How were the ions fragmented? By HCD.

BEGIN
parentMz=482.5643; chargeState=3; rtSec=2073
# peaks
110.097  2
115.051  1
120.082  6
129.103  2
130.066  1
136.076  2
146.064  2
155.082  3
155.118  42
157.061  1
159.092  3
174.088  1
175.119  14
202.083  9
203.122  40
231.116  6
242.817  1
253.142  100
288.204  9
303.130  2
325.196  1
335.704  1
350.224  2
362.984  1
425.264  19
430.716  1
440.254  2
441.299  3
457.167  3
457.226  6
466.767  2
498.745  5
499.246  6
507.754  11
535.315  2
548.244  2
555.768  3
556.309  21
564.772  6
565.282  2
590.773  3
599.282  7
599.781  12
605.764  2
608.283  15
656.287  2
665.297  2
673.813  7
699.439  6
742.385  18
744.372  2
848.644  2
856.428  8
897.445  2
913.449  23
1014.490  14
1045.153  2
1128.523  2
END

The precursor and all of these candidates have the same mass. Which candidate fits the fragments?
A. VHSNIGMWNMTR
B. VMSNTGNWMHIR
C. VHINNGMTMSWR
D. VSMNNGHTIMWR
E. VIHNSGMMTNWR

The peptide is VMSNTGNWMHIR (B). Count the b and y ions that match: 2 for A, 15 for B, 3 for C, 6 for D and 3 for E.

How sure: 0.99
Fragment annotation: 203.122 = a2; 913.449 = y7; 556.309 = y4; 425.264 = y3; 742.385 = y5; 608.283 = y10++; 1014.490 = y8; 175.119 = y1; 599.781 = y10-NH3++; 507.754 = y8++; 202.083 = internal-SN; 288.204 = y2; 856.428 = y6; 599.282 = y10-H2O++; 673.813 = y11++; 499.246 = y8-NH3++; 457.226 = y7++; 564.772 = y9++; 231.116 = b2; 498.745 = y8-H2O++; 555.768 = y9-H2O++; 159.092 = imm W; 665.297 = y11-NH3++; 1128.523 = y9; 303.130 = internal-SNT; 174.088 = internal-SN-CO